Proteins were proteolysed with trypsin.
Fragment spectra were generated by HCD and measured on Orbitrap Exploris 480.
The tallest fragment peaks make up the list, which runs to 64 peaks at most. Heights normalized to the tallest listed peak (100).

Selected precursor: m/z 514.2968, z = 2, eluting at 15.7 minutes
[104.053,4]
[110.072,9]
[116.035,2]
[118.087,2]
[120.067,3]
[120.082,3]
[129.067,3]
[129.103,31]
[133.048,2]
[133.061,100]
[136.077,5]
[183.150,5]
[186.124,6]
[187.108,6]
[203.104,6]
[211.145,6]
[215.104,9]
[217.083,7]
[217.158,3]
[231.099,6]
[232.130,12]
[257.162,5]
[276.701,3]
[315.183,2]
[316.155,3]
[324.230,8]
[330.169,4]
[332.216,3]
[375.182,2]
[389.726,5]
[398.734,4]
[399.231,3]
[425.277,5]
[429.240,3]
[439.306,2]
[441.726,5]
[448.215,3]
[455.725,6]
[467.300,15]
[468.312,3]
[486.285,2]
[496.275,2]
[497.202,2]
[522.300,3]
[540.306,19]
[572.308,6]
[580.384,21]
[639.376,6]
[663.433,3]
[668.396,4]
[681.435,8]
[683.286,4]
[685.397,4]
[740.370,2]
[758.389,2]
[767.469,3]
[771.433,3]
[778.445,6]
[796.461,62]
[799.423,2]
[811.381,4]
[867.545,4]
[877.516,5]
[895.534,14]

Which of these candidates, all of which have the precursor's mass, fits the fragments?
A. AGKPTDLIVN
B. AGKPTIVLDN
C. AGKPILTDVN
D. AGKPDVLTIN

AGKPILTDVN, labeled C.

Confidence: 99%
What each peak is:
y1	133.061
y2	232.130
y7	771.433
b2	129.067
b3	257.162
b5	467.300
b6	580.384
b7	681.435
b8	796.461
b8++	398.734
b9	895.534
y1-NH3	116.035
y2-NH3	215.104
b7-H2O++	332.216
b8-H2O	778.445
b8-H2O++	389.726
b9-H2O	877.516
a5	439.306
int(PI-CO)	183.150
int(GK)	186.124
int(PI)	211.145
int(TD)	217.083
int(PIL)	324.230
int(LTD)	330.169
int(PILT)	425.277
int(LTDV)	429.240
int(PILTD)	540.306
int(PILTDV)	639.376